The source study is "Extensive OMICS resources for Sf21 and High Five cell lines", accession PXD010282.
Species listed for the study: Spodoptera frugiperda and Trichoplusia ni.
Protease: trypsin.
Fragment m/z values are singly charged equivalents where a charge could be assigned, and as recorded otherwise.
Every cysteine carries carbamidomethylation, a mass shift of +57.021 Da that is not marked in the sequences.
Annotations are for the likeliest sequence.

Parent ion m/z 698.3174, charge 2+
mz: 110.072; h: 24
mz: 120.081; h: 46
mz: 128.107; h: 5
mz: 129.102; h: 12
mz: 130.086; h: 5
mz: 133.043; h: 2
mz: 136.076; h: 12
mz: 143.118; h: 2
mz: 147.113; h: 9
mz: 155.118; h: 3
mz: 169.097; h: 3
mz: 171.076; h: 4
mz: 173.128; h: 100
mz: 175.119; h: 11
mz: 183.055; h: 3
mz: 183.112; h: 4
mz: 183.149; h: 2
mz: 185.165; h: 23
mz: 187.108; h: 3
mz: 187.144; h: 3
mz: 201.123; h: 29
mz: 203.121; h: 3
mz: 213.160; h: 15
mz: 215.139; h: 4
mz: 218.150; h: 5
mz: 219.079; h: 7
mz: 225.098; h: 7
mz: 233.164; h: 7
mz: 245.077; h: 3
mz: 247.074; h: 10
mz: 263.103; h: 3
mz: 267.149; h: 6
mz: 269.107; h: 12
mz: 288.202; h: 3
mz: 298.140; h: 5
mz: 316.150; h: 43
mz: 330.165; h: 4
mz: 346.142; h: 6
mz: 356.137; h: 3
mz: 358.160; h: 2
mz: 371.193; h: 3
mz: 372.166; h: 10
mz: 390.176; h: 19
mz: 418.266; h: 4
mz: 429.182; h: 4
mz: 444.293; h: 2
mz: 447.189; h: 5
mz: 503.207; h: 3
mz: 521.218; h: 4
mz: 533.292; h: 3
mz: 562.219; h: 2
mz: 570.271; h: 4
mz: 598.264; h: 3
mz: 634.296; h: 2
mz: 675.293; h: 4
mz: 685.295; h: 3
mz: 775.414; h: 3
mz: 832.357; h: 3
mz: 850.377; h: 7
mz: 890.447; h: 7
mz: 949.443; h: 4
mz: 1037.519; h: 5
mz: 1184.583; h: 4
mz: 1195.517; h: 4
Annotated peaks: 110.07 = immonium H; 120.08 = immonium F; 173.13 = a2; 183.11 = b2-H2O; 201.12 = b2; 219.08 = internal DM-CO; 225.10 = internal HS; 247.07 = internal DM; 269.11 = internal MH; 298.14 = b3-H2O; 316.15 = b3; 330.17 = internal TDI; 346.14 = internal VDM; 356.14 = internal MHS; 372.17 = y3-H2O; 390.18 = y3; 429.18 = b4-H2O; 447.19 = b4; 503.21 = y4-H2O; 521.22 = y4; 598.26 = y10^2+; 634.30 = y5; 832.36 = y7-H2O; 850.38 = y7; 949.44 = y8; 1195.52 = y10
Peptide matches: {"TVDMVTDIMHSF": "99%"}
Chemical formula: C60H94N14O20S2; Monoisotopic mass: 1394.6210 Da; Mass error: -0.6 ppm; Share of listed intensity explained: 65%; Cleavages seen: 7 of 11; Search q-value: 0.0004; Precursor neutral mass: 1394.620 Da; Termini: one end was not made by the enzyme; Order not fixed by the main ion series: T1-V2, T6-D7, H10-F12